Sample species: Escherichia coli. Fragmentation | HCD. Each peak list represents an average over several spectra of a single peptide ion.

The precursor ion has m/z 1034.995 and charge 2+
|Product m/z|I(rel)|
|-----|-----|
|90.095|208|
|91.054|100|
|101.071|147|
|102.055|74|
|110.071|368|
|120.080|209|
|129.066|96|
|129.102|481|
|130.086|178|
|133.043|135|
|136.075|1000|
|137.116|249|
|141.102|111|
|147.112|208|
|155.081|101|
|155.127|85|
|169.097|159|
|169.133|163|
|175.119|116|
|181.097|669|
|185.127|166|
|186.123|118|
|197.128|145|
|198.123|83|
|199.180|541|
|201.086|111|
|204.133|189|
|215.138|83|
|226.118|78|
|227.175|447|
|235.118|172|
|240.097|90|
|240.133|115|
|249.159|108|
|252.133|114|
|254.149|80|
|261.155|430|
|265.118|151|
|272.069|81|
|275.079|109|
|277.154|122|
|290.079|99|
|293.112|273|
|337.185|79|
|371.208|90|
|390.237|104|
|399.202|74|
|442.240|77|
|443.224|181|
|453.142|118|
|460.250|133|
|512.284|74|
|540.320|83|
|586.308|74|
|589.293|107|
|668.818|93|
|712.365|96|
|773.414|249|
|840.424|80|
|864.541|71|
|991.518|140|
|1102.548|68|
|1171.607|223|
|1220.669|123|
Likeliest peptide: LLYEC[+57.0215]NPM[+57.0215]AFLAEQAGGK (confidence 90%); else LLYE[+57.0215]C[+57.0215]NPMAFLAEQAGGK (confidence 5%)
The site of the modification is ambiguous.
Modified residues: carbamidomethylation on C5 and carbamidomethylation on M8 | Molecular formula: C91H141N23O28S2 | Calculated monoisotopic mass: 2067.9758 Da | Backbone bonds with an ion: 9 of 17
Peak labels, taking the likeliest candidate:
- 147.112: y1
- 204.133: y2
- 261.155: y3
- 460.250: y5
- 589.293: y6
- 773.414: y8
- 991.518: y10
- 227.175: b2
- 390.237: b3
- 129.102: y1-H2O
- 130.086: y1-NH3
- 186.123: y2-H2O
- 443.224: y5-NH3
- 199.180: a2
- 453.142: int YEC[+57.0215]
- 101.071: Q immonium
- 102.055: E immonium
- 120.080: F immonium
- 133.043: C(cam) immonium
- 136.075: Y immonium